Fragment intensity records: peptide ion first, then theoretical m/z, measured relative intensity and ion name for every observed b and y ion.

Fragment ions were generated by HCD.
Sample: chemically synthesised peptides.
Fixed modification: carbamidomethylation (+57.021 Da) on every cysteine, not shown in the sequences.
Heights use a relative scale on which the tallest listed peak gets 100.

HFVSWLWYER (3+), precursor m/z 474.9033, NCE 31
175.119 (rel. int. 28) [y1]
285.135 (rel. int. 27) [b2]
304.162 (rel. int. 10) [y2]
327.156 (rel. int. 3) [y4++]
384.203 (rel. int. 13) [b3]
467.225 (rel. int. 67) [y3]
471.235 (rel. int. 15) [b4]
653.304 (rel. int. 100) [y4]
657.314 (rel. int. 21) [b5]
766.388 (rel. int. 12) [y5]
770.398 (rel. int. 11) [b6]

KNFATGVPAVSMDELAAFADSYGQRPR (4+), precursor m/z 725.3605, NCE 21
310.164 (rel. int. 1) [b6++]
359.698 (rel. int. 3) [b7++]
390.214 (rel. int. 1) [b3]
408.224 (rel. int. 5) [b8++]
432.228 (rel. int. 1) [y7++]
443.743 (rel. int. 6) [b9++]
461.251 (rel. int. 1) [b4]
489.741 (rel. int. 1) [y8++]
493.277 (rel. int. 6) [b10++]
525.260 (rel. int. 1) [y9++]
536.793 (rel. int. 5) [b11++]
562.298 (rel. int. 1) [b5]
598.794 (rel. int. 4) [y10++]
602.313 (rel. int. 1) [b12++]
609.621 (rel. int. 1) [y16+++]
619.320 (rel. int. 12) [b6]
634.313 (rel. int. 8) [y11++]
638.632 (rel. int. 3) [y17+++]
659.827 (rel. int. 1) [b13++]
669.831 (rel. int. 13) [y12++]
671.655 (rel. int. 3) [y18+++]
718.388 (rel. int. 54) [b7]
724.348 (rel. int. 2) [b14++]
726.373 (rel. int. 10) [y13++]
727.685 (rel. int. 100) [y20+++]
760.707 (rel. int. 1) [y21+++]
780.890 (rel. int. 1) [b15++]
790.894 (rel. int. 6) [y14++]
816.409 (rel. int. 1) [b16++]
848.408 (rel. int. 24) [y15++]
851.927 (rel. int. 1) [b17++]
863.448 (rel. int. 1) [y7]
886.478 (rel. int. 12) [b9]
913.928 (rel. int. 11) [y16++]
957.444 (rel. int. 34) [y17++]
985.547 (rel. int. 5) [b10]
1006.978 (rel. int. 11) [y18++]
1042.497 (rel. int. 5) [y19++]
1072.579 (rel. int. 2) [b11]
1091.023 (rel. int. 14) [y20++]
1447.689 (rel. int. 1) [b14]

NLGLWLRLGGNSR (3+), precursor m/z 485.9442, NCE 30
175.119 (rel. int. 3) [y1]
228.134 (rel. int. 7) [b2]
285.156 (rel. int. 3) [b3]
380.215 (rel. int. 3) [y7++]
436.757 (rel. int. 6) [y8++]
490.237 (rel. int. 3) [y5]
529.796 (rel. int. 16) [y9++]
586.338 (rel. int. 10) [y10++]
597.841 (rel. int. 1) [b11++]
603.321 (rel. int. 3) [y6]
614.849 (rel. int. 100) [y11++]
671.391 (rel. int. 7) [y12++]

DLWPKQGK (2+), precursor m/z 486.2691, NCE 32
147.113 (rel. int. 3) [y1]
204.134 (rel. int. 3) [y2]
229.118 (rel. int. 9) [b2]
279.174 (rel. int. 3) [y5++]
332.193 (rel. int. 16) [y3]
372.214 (rel. int. 20) [y6++]
415.198 (rel. int. 3) [b3]
428.756 (rel. int. 2) [y7++]
460.288 (rel. int. 10) [y4]
512.250 (rel. int. 1) [b4]
557.341 (rel. int. 100) [y5]
743.420 (rel. int. 22) [y6]
768.404 (rel. int. 1) [b6]
825.425 (rel. int. 1) [b7]

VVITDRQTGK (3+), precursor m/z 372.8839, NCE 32
147.113 (rel. int. 39) [y1]
199.144 (rel. int. 16) [b2]
204.134 (rel. int. 11) [y2]
295.174 (rel. int. 9) [y5++]
403.212 (rel. int. 35) [y7++]
459.754 (rel. int. 100) [y8++]
509.288 (rel. int. 26) [y9++]
589.342 (rel. int. 8) [y5]
704.369 (rel. int. 22) [y6]
805.416 (rel. int. 74) [y7]

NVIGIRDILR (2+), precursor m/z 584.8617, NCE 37
175.119 (rel. int. 100) [y1]
214.119 (rel. int. 83) [b2]
288.203 (rel. int. 7) [y2]
327.203 (rel. int. 11) [b3]
336.711 (rel. int. 1) [y5++]
384.224 (rel. int. 7) [b4]
393.253 (rel. int. 2) [y6++]
401.287 (rel. int. 76) [y3]
421.764 (rel. int. 10) [y7++]
478.306 (rel. int. 16) [y8++]
516.314 (rel. int. 15) [y4]
527.840 (rel. int. 7) [y9++]
653.409 (rel. int. 7) [b6]
672.415 (rel. int. 3) [y5]
768.436 (rel. int. 77) [b7]
842.521 (rel. int. 10) [y7]
881.520 (rel. int. 18) [b8]
955.605 (rel. int. 10) [y8]
994.604 (rel. int. 35) [b9]

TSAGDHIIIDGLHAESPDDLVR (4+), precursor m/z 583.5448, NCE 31
175.119 (rel. int. 13) [y1]
189.087 (rel. int. 44) [b2]
274.187 (rel. int. 4) [y2]
341.661 (rel. int. 6) [b7++]
357.693 (rel. int. 5) [y6++]
387.271 (rel. int. 17) [y3]
502.298 (rel. int. 18) [y4]
550.621 (rel. int. 4) [y15+++]
569.231 (rel. int. 10) [b6]
569.778 (rel. int. 33) [y10++]
617.325 (rel. int. 8) [y5]
634.002 (rel. int. 11) [y17+++]
654.831 (rel. int. 23) [y12++]
691.352 (rel. int. 26) [y19+++]
701.360 (rel. int. 5) [b14++]
712.344 (rel. int. 20) [y13++]
714.378 (rel. int. 22) [y6]
715.031 (rel. int. 100) [y20+++]
744.041 (rel. int. 69) [y21+++]
768.886 (rel. int. 29) [y14++]
801.410 (rel. int. 23) [y7]
825.428 (rel. int. 41) [y15++]
881.970 (rel. int. 9) [y16++]
930.453 (rel. int. 19) [y8]
1001.490 (rel. int. 27) [y9]